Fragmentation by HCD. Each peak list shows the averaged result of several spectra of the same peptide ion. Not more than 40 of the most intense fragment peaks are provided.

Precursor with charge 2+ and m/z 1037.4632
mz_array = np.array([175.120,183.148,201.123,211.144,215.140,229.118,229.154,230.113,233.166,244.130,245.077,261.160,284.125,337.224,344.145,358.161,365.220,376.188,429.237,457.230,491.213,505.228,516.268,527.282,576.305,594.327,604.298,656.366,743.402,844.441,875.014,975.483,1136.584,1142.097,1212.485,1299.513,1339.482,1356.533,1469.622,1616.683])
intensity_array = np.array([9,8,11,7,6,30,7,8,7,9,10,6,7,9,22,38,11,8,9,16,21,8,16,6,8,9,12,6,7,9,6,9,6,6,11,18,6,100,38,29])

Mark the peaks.
175.120 [y1], 201.123 [a2], 229.118 [b2], 344.145 [int. DEV], 358.161 [b3], 376.188 [int. EVF], 429.237 [a4], 457.230 [b4], 491.213 [int. DEVF], 516.268 [y4], 576.305 [a5], 604.298 [b5], 743.402 [y6], 844.441 [y7], 1212.485 [b10-H2O]

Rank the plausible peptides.
IDEVFIGSC[Cysteinyl]M[Oxidation]TNIGHFR (0.99)